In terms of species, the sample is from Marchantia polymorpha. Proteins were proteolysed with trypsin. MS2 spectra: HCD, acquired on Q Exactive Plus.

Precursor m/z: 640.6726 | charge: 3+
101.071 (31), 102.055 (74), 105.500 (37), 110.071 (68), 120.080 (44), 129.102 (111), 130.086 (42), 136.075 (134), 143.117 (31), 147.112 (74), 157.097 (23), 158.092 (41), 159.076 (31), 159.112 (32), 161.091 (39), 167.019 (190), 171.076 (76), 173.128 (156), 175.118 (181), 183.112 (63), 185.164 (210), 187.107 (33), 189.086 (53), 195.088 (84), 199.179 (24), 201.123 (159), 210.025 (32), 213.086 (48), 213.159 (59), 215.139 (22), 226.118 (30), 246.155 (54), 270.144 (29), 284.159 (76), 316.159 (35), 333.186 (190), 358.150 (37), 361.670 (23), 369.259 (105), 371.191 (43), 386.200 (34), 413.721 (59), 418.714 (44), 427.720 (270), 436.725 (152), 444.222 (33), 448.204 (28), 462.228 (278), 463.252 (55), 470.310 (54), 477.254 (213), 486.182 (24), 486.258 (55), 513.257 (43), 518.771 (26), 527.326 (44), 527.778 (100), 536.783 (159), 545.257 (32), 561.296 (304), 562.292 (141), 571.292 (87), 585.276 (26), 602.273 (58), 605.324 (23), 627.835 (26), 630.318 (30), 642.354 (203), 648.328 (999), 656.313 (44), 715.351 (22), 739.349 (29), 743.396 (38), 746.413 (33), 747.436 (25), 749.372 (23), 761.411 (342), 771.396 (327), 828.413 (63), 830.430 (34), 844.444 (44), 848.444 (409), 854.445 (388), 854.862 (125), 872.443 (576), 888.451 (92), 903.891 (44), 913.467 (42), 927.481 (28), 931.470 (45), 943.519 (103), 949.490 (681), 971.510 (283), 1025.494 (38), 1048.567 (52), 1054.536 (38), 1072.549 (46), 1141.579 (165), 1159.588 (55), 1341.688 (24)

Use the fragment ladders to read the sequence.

Neutral precursor mass: 1918.996 Da, from m/z 640.6726 at charge 3+.

Take water plus a proton (19.018) as the start and read the y series from the C-terminus:
y1 175.118: +156.100 = R
y2 246.155: +71.037 = A
y3 333.186: +87.031 = S
y4 462.228: +129.042 = E
y5 561.296: +99.068 = V
y6 648.328: +87.032 = S
y7 761.411: +113.083 = L/I
y8 848.444: +87.033 = S
y9 949.490: +101.046 = T
y10 1048.567: +99.077 = V
Subtract the last y ion from the whole peptide (MH+): 871.44 = an unresolved gap

b series (read from the N-terminus; start 1.007, a proton):
b 369.259: +368.252 = an unresolved gap
b 470.310: +101.051 = T
b 527.326: +57.016 = G
b 642.354: +115.028 = D
b 771.396: +129.042 = E
b 872.443: +101.047 = T
b 971.510: +99.067 = V
b 1072.549: +101.039 = T
b 1159.588: +87.039 = S

Putting the steps together: <368.252>TGDETVTSLSVESAR. This is not a full sequence. Read L as L or I.

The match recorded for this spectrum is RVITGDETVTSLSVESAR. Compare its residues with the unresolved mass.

368.252 = RVI (calculated 368.254)
The whole peptide comes to 1918.996 Da, against 1918.996 measured.

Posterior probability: 99%
Fragment assignments: 102.055 immonium E, 120.080 b_2-17^2, 158.092 y_1-17, 159.076 internal-TG, 159.112 internal-SV-28, 161.091 internal-TS-28, 171.076 internal-TS-18, 173.128 internal-TV-28, 175.118 y_1, 183.112 internal-TV-18, 185.164 internal-VI-28, 187.107 internal-SV, 189.086 internal-TS, 201.123 internal-TV, 213.159 internal-VI, 215.139 internal-IT, 246.155 y_2, 316.159 y_3-17, 333.186 y_3, 369.259 b_3, 386.200 b_7^2, 427.720 b_8-18^2, 436.725 b_8^2, 444.222 y_4-18, 462.228 y_4, 470.310 b_4, 477.254 b_9-18^2, 486.258 b_9^2, 527.326 b_5, 527.778 b_10-18^2, 536.783 b_10^2, 561.296 y_5, 571.292 b_11-18^2, 627.835 b_12-18^2, 630.318 y_6-18, 642.354 b_6, 648.328 y_6, 743.396 y_7-18, 761.411 y_7, 771.396 b_7, 830.430 y_8-18, 844.444 a_8, 848.444 y_8, 872.443 b_8, 943.519 a_9, 949.490 y_9, 971.510 b_9, 1048.567 y_10, 1072.549 b_10, 1141.579 b_11-18, 1159.588 b_11, 1341.688 b_13-18